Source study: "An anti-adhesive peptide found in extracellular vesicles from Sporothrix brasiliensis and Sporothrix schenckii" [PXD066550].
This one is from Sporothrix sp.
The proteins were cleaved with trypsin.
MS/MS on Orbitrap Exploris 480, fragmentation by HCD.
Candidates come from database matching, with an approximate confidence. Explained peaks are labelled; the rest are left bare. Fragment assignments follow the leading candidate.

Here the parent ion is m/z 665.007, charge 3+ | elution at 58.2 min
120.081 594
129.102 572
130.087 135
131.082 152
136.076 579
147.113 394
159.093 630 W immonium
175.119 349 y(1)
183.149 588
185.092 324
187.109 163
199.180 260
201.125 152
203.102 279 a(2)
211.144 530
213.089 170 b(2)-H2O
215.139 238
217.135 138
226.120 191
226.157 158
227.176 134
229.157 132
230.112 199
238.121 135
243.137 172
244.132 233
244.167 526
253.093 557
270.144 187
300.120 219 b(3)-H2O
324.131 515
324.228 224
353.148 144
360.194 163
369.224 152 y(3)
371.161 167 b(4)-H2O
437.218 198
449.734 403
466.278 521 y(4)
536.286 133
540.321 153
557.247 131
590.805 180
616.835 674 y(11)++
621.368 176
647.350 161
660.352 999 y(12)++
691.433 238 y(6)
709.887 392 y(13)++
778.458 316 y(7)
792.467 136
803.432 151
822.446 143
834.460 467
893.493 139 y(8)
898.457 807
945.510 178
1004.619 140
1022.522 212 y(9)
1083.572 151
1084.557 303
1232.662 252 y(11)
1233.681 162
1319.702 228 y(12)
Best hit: ETSAWVSPIEDSPKPPPR [secure, 99%]
Formula: C89H137N23O29; Calculated mass: 1991.9953 Da; Intensity explained: 32%; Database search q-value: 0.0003